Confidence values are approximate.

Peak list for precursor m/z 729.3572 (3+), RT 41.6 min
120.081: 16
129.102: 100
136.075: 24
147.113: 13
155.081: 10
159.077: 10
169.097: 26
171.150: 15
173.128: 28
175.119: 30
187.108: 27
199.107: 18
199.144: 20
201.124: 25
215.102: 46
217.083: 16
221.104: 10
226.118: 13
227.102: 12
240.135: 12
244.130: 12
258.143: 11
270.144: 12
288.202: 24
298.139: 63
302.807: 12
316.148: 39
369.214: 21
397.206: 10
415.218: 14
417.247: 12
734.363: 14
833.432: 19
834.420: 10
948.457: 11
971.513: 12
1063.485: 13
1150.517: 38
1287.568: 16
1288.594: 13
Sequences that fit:
1. VDTVVVSAQHSDDVSTEELR (confident)
Modified residues: none | Molecular formula: C90H148N26O37 | Calculated mass: 2185.0499 Da | Cleavages seen: 12 of 19 | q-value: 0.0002 | Order not shown by the fragments: V1-D2, V5-Q9, S15-E17
Assigned peaks:
120.081: 16 "unassigned"
129.102: 100 "unassigned"
136.075: 24 "unassigned"
147.113: 13 "unassigned"
155.081: 10 "unassigned"
159.077: 10 "SA internal"
169.097: 26 "unassigned"
171.150: 15 "VV-CO internal"
173.128: 28 "TV-CO internal"
175.119: 30 "y1"
187.108: 27 "a2"
199.107: 18 "unassigned"
199.144: 20 "VV internal"
201.124: 25 "TV internal"
215.102: 46 "b2"
217.083: 16 "DT internal"
221.104: 10 "unassigned"
226.118: 13 "unassigned"
227.102: 12 "unassigned"
240.135: 12 "VSA-H2O internal"
244.130: 12 "unassigned"
258.143: 11 "VSA internal"
270.144: 12 "unassigned"
288.202: 24 "y2"
298.139: 63 "b3-H2O"
302.807: 12 "unassigned"
316.148: 39 "b3"
369.214: 21 "unassigned"
397.206: 10 "b4-H2O"
415.218: 14 "b4"
417.247: 12 "y3"
734.363: 14 "y6"
833.432: 19 "y7"
834.420: 10 "unassigned"
948.457: 11 "y8"
971.513: 12 "unassigned"
1063.485: 13 "y9"
1150.517: 38 "y10"
1287.568: 16 "y11"
1288.594: 13 "unassigned"

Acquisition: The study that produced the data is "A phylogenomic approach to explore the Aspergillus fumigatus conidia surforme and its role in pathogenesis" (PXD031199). The sample: material: conidial surface peptides (trypsin shaving); medium: potato dextrose agar. Cleaved with trypsin. Instrument = Q Exactive HF.